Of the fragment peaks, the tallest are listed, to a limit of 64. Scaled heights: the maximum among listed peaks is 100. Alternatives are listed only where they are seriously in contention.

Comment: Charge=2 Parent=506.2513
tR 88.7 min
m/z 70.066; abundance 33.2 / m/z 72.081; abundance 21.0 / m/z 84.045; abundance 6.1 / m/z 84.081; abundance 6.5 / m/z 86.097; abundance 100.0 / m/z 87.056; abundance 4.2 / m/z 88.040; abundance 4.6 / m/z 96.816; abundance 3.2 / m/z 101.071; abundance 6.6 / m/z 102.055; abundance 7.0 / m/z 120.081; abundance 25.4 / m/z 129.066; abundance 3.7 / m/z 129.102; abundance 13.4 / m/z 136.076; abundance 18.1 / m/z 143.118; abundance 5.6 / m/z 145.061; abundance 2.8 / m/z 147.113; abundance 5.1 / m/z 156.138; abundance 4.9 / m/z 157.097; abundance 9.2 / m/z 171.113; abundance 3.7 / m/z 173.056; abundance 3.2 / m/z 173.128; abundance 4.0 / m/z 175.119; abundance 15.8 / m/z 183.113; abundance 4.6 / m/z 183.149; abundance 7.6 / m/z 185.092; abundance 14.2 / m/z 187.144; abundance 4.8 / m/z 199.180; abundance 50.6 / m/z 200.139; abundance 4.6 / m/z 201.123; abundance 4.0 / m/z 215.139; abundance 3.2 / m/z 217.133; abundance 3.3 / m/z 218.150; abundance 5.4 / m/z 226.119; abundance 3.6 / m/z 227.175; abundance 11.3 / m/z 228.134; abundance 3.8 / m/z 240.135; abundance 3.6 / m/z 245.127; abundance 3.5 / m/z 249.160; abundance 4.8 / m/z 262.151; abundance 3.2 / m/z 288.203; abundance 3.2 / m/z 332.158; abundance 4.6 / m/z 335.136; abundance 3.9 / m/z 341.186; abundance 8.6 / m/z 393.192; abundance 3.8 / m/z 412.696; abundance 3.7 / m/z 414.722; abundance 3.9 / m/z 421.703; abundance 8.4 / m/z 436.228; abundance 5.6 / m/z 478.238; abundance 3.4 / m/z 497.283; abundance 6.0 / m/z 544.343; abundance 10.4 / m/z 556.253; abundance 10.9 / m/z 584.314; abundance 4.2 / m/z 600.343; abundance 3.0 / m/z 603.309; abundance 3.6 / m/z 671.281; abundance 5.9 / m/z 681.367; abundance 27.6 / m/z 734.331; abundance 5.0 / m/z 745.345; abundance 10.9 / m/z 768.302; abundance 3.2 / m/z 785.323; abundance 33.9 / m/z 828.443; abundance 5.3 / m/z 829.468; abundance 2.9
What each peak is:
| m/z | ion |
|---|---|
| 175.119 | y1 |
| 262.151 | y2 |
| 393.192 | y3 |
| 556.253 | y4 |
| 671.281 | y5 |
| 785.323 | y6 |
| 227.175 | b2 |
| 245.127 | y2-NH3 |
| 768.302 | y6-NH3 |
| 199.180 | a2 |
| 200.139 | IN-CO internal |
| 228.134 | IN internal |
| 86.097 | Imm-L/I |
| 87.056 | Imm-N |
| 88.040 | Imm-D |
| 136.076 | Imm-Y |
Candidates, best first:
* LINDYMSR, 99%
Formula: C43H70N12O14S
Monoisotopic mass: 1010.4855 Da
Mass error: +2.5 ppm
Bond coverage: 6 of 7
Observed mass: 1010.488 Da
Order taken from the database: none

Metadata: Sample details: organism: Synechococcus; treatment: cyanophage infection. The peptides come from proteins digested with trypsin. MS2 spectra: HCD, acquired on Q Exactive.